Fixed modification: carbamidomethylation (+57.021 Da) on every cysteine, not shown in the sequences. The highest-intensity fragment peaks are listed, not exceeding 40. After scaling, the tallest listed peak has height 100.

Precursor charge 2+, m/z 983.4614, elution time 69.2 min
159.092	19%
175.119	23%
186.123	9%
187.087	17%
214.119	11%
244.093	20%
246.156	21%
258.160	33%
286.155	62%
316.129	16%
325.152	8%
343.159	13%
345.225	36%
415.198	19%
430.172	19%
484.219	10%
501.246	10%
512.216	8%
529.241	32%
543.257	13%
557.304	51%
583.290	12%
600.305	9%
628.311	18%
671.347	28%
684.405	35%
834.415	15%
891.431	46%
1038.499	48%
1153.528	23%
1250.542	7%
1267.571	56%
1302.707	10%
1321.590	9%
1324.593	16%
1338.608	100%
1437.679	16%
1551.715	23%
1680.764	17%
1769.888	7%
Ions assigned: 175.12: y1+ +R, 246.16: y2+ +A, 345.23: y3+ +V, 557.30: y5+ +PD, 671.35: y6+ +N, 834.42: y7+ +Y, 891.43: y8+ +G, 1038.50: y9+ +F, 1153.53: y10+ +D, 1267.57: y11+ +N, 1338.61: y12+ +A, 1437.68: y13+ +V, 1551.72: y14+ +N, 1680.76: y15+ +E, 286.16: b2+ +VW, 415.20: b3+ +E, 529.24: b4+ +N, 628.31: b5+ +V, 1250.54: y11-NH3+, 1321.59: y12-NH3+, 512.22: b4-NH3+, 258.16: a2+, 501.25: a4+, 186.12: int(NV-CO), 214.12: int(NV), 244.09: int(EN), 316.13: int(WE), 325.15: int(ENV-H2O), 343.16: int(ENV), 430.17: int(WEN), 159.09: imm(W)
Peptide matches:
1) VWENVANDFGYNPDVAR (0.99)
Modifications: none; Error: +3.3 ppm; Intensity explained: 86%; Bonds covered: 14 of 16; Protein match: Dipeptidyl-peptidase (MXAN_2498, Q1D9F6); Position in protein: 670-686; Species: Myxococcus xanthus; Observed mass: 1964.908 Da

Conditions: This one is from Myxococcus xanthus DK 1622. Protease used: trypsin. The peptides were measured on Q Exactive.